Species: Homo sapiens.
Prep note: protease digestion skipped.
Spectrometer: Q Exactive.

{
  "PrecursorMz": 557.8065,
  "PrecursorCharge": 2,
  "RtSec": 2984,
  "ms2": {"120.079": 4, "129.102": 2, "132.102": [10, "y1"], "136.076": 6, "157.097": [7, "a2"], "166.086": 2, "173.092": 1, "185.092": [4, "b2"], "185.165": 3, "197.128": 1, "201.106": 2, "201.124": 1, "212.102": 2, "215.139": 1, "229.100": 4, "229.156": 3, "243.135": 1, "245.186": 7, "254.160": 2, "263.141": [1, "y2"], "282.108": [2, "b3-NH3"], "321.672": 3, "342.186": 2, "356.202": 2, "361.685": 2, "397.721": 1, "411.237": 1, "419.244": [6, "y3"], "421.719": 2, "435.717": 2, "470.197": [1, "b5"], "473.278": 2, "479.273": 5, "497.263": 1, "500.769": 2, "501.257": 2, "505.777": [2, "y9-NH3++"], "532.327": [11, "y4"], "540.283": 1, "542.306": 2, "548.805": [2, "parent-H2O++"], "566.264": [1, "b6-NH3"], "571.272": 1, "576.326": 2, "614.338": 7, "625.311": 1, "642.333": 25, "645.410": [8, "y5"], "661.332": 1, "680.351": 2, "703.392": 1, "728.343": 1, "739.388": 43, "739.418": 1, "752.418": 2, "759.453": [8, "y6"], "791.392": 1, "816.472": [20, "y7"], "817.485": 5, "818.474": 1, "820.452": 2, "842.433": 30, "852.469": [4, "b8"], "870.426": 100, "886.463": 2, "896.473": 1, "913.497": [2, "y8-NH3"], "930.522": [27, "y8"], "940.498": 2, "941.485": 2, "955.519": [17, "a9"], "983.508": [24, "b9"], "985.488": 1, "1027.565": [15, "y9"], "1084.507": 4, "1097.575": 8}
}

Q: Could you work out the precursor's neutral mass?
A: The expression (m/z − 1.00728) × 2 evaluates to 1113.598 Da.

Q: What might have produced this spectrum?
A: SPNGNLIRML - 0.99

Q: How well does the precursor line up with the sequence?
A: Error in ppm: +1.8 (calculated m/z 557.8055).